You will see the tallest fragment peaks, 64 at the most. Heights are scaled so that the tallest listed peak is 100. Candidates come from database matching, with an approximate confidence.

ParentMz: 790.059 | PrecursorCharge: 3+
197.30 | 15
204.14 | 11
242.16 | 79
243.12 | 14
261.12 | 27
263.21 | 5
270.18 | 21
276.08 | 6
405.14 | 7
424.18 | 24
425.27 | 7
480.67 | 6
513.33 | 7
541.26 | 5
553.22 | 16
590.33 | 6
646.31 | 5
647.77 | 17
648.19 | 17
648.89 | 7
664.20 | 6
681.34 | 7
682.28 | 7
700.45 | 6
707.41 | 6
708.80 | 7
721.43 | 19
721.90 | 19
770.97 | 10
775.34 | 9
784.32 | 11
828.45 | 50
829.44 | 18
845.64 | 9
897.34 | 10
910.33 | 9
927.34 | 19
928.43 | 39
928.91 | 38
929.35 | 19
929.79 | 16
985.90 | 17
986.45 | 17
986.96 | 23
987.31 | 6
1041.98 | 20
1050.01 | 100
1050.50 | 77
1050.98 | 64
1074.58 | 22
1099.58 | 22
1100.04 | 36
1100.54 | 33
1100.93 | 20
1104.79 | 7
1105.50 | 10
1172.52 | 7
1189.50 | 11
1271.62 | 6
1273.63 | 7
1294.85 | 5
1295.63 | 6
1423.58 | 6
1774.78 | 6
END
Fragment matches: y2 204.14 | y3 261.12 | y4 424.18 | y5 553.22 | y6 681.34 | y7 828.45 | y8 927.34 | y9 1074.58 | y10 1189.50 | y12 1423.58 | y15^2 928.43 | y16^2 986.45 | y17^2 1050.01 | y17^3 700.45 | y18^2 1099.58 | b2 270.18 | b4 513.33 | b9^2 590.33 | b10^2 648.19 | b11^2 721.43 | b12^2 770.97 | y6-17 664.20 | y8-17 910.33 | y10-17 1172.52 | a2 242.16 | precursor-18^3 784.32 | y4 M+1 425.27 | y7 M+1 829.44
Possible identities: {"(+57.02)-IVKDFREYADFVFQEYGGK": "leaning"}

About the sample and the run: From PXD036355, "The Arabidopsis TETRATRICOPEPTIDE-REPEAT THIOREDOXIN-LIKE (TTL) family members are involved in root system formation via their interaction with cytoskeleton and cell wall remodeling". Species sampled: Arabidopsis thaliana. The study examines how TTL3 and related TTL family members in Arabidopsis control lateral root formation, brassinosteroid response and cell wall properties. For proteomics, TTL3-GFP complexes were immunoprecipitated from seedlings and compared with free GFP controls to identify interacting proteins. Two-week-old seedlings expressing TTL3-GFP or free GFP; anti-GFP microbead immunoprecipitation, SDC elution, reduction/alkylation, SP3 digestion, C18 stage-tip desalting; 50 cm PepMap C18 nanoLC on Orbitrap Fusion with CID and HCD ion-trap MS/MS. Conditions of this sample: material: seedlings (2-week-old); extract: anti-GFP immunoprecipitate. Proteins were subjected to digestion with trypsin. Note that the instrument was Orbitrap Fusion. Fragments were measured at unit resolution, so match them within 0.5 m/z.